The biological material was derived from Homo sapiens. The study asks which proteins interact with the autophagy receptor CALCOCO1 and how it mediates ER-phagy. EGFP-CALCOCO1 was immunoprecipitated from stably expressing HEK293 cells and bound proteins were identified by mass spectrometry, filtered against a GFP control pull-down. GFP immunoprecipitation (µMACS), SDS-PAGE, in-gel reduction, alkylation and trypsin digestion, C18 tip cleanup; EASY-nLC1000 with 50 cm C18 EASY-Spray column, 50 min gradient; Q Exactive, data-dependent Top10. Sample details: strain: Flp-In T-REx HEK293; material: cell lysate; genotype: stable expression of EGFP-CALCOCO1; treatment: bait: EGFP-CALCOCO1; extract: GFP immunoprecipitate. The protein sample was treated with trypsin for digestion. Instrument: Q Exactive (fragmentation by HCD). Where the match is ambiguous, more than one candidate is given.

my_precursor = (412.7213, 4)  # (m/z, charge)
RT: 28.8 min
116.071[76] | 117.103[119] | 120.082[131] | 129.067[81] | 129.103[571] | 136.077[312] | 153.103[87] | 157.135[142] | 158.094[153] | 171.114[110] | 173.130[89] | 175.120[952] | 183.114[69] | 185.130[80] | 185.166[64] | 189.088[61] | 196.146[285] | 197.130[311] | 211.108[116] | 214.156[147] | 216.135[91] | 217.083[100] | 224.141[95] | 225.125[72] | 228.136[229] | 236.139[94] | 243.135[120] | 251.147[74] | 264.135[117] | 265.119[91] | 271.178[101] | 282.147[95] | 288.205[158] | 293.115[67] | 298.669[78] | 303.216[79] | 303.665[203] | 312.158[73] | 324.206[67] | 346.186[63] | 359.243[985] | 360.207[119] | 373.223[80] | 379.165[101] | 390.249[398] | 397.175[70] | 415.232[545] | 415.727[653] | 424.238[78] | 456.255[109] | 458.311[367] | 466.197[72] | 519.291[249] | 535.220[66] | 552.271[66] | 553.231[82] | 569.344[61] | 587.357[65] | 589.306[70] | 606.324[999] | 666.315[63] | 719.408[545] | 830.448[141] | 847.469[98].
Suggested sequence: (ac)-EKDSSLVQLSESKR
Match probability: 0.75
Close rivals: EK(ac)DSSLVQLSESKR [0.15]
These differ only in where the modification sits.
Measured neutral mass: 1646.856 Da
Identified fragments under the best match: 158.094 -> y1-NH3 | 175.120 -> y1 | 189.088 -> internal SE-CO | 216.135 -> internal SK | 217.083 -> internal SE | 228.136 -> internal VQ | 251.147 -> y4-H2O^2+ | 282.147 -> b2-H2O | 303.216 -> y2 | 303.665 -> y5^2+ | 360.207 -> y6^2+ | 373.223 -> y3-NH3 | 390.249 -> y3 | 397.175 -> b3-H2O | 415.232 -> y7-H2O^2+ | 415.727 -> y7-NH3^2+ | 424.238 -> y7^2+ | 519.291 -> y4 | 606.324 -> y5 | 719.408 -> y6 | 830.448 -> y7-NH3 | 847.469 -> y7